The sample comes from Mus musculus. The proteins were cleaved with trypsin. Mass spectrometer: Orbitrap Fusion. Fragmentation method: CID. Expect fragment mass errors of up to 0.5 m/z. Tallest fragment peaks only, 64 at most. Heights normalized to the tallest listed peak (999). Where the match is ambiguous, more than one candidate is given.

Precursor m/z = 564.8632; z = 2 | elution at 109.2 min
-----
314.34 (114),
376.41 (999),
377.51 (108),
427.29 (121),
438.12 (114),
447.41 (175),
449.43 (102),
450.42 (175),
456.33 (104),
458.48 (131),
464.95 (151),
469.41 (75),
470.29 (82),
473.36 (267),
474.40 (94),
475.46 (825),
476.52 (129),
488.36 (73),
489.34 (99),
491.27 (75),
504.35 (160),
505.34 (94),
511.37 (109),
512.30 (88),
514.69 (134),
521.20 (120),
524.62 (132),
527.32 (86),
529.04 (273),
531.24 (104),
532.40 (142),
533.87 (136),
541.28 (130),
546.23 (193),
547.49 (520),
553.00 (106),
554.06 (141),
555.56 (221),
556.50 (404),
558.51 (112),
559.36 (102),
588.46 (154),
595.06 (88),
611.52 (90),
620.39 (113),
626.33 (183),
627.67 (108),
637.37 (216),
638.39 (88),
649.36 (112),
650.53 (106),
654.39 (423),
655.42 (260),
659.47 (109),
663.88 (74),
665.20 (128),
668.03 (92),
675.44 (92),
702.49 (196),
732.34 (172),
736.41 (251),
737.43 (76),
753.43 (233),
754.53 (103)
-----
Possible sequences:
1. AEILNLVK[TMT6plex] 0.99
Modifications: a TMT 6/10/11-plex tag on K8
Monoisotopic mass: 1127.7117 Da
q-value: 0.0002
Taxon: Mus musculus
Neutral mass: 1127.712 Da
Residues the ladder does not order: A1-L4
Identified fragments: {"y1": 376.41, "y2": 475.46, "b6": 654.39, "b7-NH3": 736.41, "b7": 753.43, "b6-NH3": 637.37, "y4": 702.49, "y3": 588.46, "b5": 541.28, "y2 M+1": 476.52, "b4": 427.29, "y1 M+1": 377.51, "b7 M+1": 754.53, "b6-NH3 M+1": 638.39, "b7-NH3 M+1": 737.43}